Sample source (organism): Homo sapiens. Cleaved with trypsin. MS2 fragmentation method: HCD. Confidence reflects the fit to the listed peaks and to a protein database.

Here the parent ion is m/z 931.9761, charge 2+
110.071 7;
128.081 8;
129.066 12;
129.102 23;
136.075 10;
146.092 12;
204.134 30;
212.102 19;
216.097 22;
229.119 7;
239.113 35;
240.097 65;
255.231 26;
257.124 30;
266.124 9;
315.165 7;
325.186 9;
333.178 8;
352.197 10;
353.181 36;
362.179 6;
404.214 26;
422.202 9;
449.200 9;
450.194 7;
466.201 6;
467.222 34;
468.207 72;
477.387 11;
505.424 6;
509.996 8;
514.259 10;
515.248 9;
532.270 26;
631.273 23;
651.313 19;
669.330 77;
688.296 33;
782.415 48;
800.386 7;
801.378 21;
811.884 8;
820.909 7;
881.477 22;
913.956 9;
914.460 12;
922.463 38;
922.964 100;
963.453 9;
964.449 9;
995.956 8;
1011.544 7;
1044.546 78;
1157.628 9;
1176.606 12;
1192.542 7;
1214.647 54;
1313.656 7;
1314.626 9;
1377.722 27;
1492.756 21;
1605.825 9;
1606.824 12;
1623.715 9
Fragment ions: 110.071 is imm(H), 129.102 is y1-H2O, 136.075 is imm(Y), 204.134 is y2, 229.119 is internal-LD, 239.113 is b2-H2O, 240.097 is b2-NH3, 257.124 is b2, 266.124 is internal-HQ, 315.165 is y3-H2O, 333.178 is y3, 352.197 is b3-H2O, 353.181 is b3-NH3, 404.214 is y4, 449.200 is internal-LDYG, 466.201 is internal-HQAE, 467.222 is b4-H2O, 468.207 is b4-NH3, 514.259 is y5-H2O, 515.248 is y5-NH3, 532.270 is y5, 631.273 is b5-NH3, 651.313 is y6-H2O, 669.330 is y6, 688.296 is b6-NH3, 782.415 is y7, 800.386 is b7-H2O, 801.378 is b7-NH3, 820.909 is b14-H2O 2+, 881.477 is y8, 922.463 is precursor-H2O 2+, 922.964 is precursor-NH3 2+, 963.453 is b8-H2O, 964.449 is b8-NH3, 1044.546 is y9, 1157.628 is y10, 1214.647 is y11, 1313.656 is b11-NH3, 1377.722 is y12, 1605.825 is y14, 1606.824 is y14 M+1
Suggested sequence: QQLDYGIYVIHQAEGK as its M+1 isotope (confidence 90%)
Modifications: none
Theoretical neutral mass: 1860.9370 Da
Protein match: Beta-1,4-galactosyltransferase 4 (B4GALT4, O60513)
Position in protein: 151-166
Precursor neutral mass: 1861.938 Da (M+1 peak)